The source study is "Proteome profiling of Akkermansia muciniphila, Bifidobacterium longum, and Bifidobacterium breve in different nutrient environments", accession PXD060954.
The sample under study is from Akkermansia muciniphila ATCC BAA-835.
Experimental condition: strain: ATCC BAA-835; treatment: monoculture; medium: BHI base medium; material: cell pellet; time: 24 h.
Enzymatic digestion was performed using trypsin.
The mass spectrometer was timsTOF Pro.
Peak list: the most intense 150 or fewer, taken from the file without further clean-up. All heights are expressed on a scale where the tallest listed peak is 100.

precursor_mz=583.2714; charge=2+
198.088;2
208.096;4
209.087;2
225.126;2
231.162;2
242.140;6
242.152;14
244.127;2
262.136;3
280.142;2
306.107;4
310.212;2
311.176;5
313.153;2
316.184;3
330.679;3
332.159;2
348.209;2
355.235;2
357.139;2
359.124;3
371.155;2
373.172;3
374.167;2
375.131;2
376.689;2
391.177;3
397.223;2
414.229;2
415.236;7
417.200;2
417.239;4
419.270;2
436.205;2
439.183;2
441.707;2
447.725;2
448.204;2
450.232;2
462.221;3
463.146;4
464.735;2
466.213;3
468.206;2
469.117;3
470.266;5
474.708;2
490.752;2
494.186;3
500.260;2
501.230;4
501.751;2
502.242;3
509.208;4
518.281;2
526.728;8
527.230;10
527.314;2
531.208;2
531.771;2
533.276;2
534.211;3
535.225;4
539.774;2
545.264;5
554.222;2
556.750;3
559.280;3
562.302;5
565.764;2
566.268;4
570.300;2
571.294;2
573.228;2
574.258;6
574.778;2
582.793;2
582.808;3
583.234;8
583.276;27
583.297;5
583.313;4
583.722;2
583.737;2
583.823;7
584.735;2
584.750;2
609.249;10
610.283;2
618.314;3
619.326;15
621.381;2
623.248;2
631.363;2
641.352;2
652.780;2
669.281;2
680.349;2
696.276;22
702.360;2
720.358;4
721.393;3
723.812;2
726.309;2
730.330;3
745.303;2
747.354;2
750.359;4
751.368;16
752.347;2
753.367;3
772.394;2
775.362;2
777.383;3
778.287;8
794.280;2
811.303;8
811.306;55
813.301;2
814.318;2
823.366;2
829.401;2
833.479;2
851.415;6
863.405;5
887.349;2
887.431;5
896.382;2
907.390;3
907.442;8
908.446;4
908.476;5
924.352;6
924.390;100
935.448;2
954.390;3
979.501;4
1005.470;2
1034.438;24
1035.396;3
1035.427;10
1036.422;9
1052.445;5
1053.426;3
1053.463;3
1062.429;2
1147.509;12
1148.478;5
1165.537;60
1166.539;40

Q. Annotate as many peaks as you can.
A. 262.136 (y2), 391.177 (y3), 609.249 (y4), 696.276 (y5), 811.306 (y6), 924.390 (y7), 1052.445 (y8), 526.728 (y8^2+), 242.152 (b2), 355.235 (b3), 470.266 (b4), 775.362 (b6), 244.127 (y2-H2O), 373.172 (y3-H2O), 794.280 (y6-NH3), 1034.438 (y8-H2O), 1035.427 (y8-NH3), 225.126 (b2-NH3), 574.258 (p-H2O^2+), 1165.537 (p), 306.107 (internal SW[Dioxidation]), 463.146 (internal W[Dioxidation]ED), 527.230 (y8^2+ M+1), 1036.422 (y8-NH3 M+1), 1166.539 (p M+1)

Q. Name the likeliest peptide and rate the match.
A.
- LQLDSW[Dioxidation]EDK - 90%

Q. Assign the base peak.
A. The ion at m/z 924.390 is y7, corresponding to the last 7 residues (LDSWEDK), charge 1+.

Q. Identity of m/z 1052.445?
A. Peak m/z 1052.445 -> y8: the last 8 residues (QLDSWEDK), charge 1+.